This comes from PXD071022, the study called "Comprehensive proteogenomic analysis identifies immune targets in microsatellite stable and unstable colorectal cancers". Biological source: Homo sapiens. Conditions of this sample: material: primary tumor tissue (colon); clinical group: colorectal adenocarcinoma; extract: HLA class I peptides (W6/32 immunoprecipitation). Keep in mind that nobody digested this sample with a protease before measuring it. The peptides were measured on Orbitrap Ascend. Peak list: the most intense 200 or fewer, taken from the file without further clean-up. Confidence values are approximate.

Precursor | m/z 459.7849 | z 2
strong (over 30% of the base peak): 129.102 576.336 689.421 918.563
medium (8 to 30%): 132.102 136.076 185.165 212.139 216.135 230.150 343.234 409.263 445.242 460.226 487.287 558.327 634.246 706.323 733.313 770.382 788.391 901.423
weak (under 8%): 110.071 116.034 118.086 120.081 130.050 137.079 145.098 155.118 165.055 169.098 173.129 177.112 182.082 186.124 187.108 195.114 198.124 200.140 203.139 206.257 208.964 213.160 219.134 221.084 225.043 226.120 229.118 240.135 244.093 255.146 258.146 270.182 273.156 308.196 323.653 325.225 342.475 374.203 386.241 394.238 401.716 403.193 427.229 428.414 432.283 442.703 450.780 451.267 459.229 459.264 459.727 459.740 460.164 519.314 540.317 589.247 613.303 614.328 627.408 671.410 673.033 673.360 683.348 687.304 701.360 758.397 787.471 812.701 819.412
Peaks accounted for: {"132.102": "y1+ +L", "203.139": "y2+ +A", "432.283": "y4+ +KT", "519.314": "y5+ +S", "576.336": "y6+ +G", "689.421": "y7+ +L", "409.263": "y8++ +K", "230.150": "b2+ +TK", "343.234": "b3+ +L", "487.287": "b5+ +GS", "308.196": "b6++ +K", "787.471": "b8+ +TA", "394.238": "b8++", "558.327": "y6-H2O+", "671.410": "y7-H2O+", "212.139": "b2-H2O+", "325.225": "b3-H2O+", "450.780": "prec-H2O++", "451.267": "prec-NH3++", "918.563": "prec+", "240.135": "int(LGS-H2O)", "255.146": "int(GSK-H2O)", "258.146": "int(LGS)", "273.156": "int(GSK)", "374.203": "int(GSKT)", "386.241": "int(KLGS)"}
Proposed sequence: TKLGSKTAL (99%)
Backbone bonds with an ion: 8 of 8 | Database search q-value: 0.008 | Protein match: Kinase D-interacting substrate of 220 kDa (KIDINS220, Q9ULH0) | Order not fixed by the main ion series: none